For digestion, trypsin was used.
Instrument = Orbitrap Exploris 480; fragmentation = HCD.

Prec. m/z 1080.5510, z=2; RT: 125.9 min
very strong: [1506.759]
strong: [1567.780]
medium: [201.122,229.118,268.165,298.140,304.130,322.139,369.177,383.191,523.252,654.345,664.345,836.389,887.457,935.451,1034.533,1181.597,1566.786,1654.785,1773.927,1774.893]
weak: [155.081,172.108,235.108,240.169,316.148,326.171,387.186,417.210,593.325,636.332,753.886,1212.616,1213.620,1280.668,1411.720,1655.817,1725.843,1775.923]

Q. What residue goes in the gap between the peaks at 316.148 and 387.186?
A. The separation is 71.038, consistent with alanine (A) at residue mass 71.037.

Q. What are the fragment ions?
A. 664.345 is y6; 836.389 is y8; 935.451 is y9; 1034.533 is y10; 1181.597 is y11; 1280.668 is y12; 1506.759 is y14; 753.886 is y14++; 1773.927 is y17; 887.457 is y17++; 229.118 is b2; 316.148 is b3; 387.186 is b4; 654.345 is b7; 298.140 is b3-H2O; 369.177 is b4-H2O; 523.252 is b6-H2O; 636.332 is b7-H2O; 201.122 is a2; 155.081 is internal PG; 268.165 is internal PGL; 326.171 is internal PEV; 593.325 is internal PGLPEV

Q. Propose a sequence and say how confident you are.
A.
1) DLSAPGLPEVFVVGDTASVMR | 99%

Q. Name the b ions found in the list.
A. b2, b3, b4 and b7.

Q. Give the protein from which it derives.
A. NADH:ubiquinone reductase (non-electrogenic) (RL3214, Q1MEC5, Rhizobium johnstonii), residues 285 to 305 (shared; other genes: 1).